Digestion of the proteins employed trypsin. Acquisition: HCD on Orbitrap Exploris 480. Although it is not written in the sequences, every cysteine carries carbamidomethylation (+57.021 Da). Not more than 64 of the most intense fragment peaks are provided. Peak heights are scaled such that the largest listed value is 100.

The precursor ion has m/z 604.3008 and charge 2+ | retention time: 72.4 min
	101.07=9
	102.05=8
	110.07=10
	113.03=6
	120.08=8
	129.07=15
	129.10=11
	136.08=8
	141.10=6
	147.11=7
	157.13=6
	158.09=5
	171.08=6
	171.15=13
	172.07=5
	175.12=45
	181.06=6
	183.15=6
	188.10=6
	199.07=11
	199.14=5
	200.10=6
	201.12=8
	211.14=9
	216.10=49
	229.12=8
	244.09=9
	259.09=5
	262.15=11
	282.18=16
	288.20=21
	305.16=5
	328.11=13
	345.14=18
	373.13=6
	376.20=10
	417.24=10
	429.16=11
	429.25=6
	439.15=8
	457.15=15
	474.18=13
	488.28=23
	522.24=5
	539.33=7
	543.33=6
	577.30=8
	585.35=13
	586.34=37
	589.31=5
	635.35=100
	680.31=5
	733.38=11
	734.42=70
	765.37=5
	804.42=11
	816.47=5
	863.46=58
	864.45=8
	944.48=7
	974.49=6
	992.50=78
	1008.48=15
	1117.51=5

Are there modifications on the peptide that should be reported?
No.

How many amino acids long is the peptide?
Length: 10 residues.

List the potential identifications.
1. TNEEVFAEIR (0.99)

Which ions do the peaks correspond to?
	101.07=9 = ?
	102.05=8 = Imm-E
	110.07=10 = ?
	113.03=6 = ?
	120.08=8 = Imm-F
	129.07=15 = ?
	129.10=11 = ?
	136.08=8 = ?
	141.10=6 = ?
	147.11=7 = ?
	157.13=6 = ?
	158.09=5 = y1-NH3
	171.08=6 = ?
	171.15=13 = ?
	172.07=5 = ?
	175.12=45 = y1
	181.06=6 = ?
	183.15=6 = ?
	188.10=6 = a2
	199.07=11 = b2-NH3
	199.14=5 = ?
	200.10=6 = ?
	201.12=8 = int(EV-CO)
	211.14=9 = ?
	216.10=49 = b2
	229.12=8 = int(EV)
	244.09=9 = int(NE)
	259.09=5 = int(EE)
	262.15=11 = ?
	282.18=16 = ?
	288.20=21 = y2
	305.16=5 = ?
	328.11=13 = b3-NH3
	345.14=18 = b3
	373.13=6 = int(NEE)
	376.20=10 = ?
	417.24=10 = y3
	429.16=11 = ?
	429.25=6 = ?
	439.15=8 = ?
	457.15=15 = b4-NH3
	474.18=13 = b4
	488.28=23 = y4
	522.24=5 = ?
	539.33=7 = ?
	543.33=6 = ?
	577.30=8 = ?
	585.35=13 = ?
	586.34=37 = ?
	589.31=5 = ?
	635.35=100 = y5
	680.31=5 = ?
	733.38=11 = ?
	734.42=70 = y6
	765.37=5 = ?
	804.42=11 = ?
	816.47=5 = ?
	863.46=58 = y7
	864.45=8 = ?
	944.48=7 = ?
	974.49=6 = y8-H2O
	992.50=78 = y8
	1008.48=15 = ?
	1117.51=5 = ?